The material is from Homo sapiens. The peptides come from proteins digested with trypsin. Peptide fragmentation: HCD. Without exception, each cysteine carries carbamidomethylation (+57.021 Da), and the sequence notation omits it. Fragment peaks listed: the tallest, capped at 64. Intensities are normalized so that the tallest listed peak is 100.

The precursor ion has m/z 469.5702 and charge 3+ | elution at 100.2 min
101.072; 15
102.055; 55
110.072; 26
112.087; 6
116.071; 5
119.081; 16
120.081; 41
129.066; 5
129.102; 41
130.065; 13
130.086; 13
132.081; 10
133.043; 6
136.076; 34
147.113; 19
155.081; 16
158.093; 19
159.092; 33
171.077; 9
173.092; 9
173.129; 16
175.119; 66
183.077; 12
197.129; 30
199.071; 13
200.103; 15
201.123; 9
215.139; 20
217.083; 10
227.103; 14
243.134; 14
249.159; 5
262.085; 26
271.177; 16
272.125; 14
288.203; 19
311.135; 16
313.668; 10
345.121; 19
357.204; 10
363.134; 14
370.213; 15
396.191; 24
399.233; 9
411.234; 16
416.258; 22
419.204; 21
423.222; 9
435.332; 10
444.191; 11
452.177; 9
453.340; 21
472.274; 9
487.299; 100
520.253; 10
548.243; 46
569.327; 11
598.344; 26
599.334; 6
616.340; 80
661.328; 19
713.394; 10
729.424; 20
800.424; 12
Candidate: TCTVSELEAQLR
Match probability: 99%
Intensity explained: 39% | Cleavages seen: 8 of 11 | Species: Homo sapiens | Residues whose order the peaks leave open: T1-C2, V4-E6
Marked peaks: 101.072 Imm-Q, 102.055 Imm-E, 112.087 Imm-R-NH3, 133.043 Imm-C(cam), 158.093 y1-NH3, 175.119 y1, 262.085 b2, 271.177 y2-NH3, 288.203 y2, 345.121 b3-H2O, 363.134 b3, 399.233 y3-NH3, 416.258 y3, 444.191 b4-H2O, 487.299 y4, 616.340 y5, 729.424 y6